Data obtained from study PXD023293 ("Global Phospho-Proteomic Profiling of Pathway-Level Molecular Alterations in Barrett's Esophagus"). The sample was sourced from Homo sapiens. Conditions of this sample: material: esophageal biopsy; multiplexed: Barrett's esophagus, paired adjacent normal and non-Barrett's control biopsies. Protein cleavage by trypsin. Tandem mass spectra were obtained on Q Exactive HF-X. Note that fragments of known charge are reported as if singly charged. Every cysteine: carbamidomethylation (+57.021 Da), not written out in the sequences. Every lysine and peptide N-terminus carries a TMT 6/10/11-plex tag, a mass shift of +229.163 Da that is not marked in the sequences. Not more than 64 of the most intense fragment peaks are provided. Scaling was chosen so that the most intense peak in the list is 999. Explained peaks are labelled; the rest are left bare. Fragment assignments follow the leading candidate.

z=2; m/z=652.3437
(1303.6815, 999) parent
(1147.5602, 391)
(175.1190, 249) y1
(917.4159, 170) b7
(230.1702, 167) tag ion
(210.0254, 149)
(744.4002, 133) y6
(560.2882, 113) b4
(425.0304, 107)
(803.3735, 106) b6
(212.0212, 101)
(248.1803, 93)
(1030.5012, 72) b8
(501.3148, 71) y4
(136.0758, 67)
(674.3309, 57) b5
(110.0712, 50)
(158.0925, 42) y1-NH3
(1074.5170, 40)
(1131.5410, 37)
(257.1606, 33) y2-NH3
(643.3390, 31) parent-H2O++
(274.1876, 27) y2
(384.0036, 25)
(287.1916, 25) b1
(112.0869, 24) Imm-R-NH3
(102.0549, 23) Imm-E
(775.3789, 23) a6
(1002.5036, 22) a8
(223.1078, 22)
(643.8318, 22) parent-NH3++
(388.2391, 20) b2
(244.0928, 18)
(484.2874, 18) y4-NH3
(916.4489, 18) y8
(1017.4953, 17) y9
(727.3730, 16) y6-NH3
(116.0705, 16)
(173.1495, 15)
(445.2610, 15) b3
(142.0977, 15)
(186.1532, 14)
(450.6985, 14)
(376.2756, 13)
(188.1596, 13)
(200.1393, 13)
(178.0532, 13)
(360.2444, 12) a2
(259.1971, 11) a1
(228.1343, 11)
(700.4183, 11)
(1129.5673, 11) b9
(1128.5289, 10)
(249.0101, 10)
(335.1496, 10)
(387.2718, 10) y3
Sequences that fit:
- GTGDNENLVR - near certain
Mods: only the fixed ones; Molecular formula: C50[13C]4H91N16[15N]O20; Share of listed intensity explained: 67%; Cleavages seen: 9 of 9; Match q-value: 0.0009; Source protein: PHD finger protein 14 (PHF14, O94880)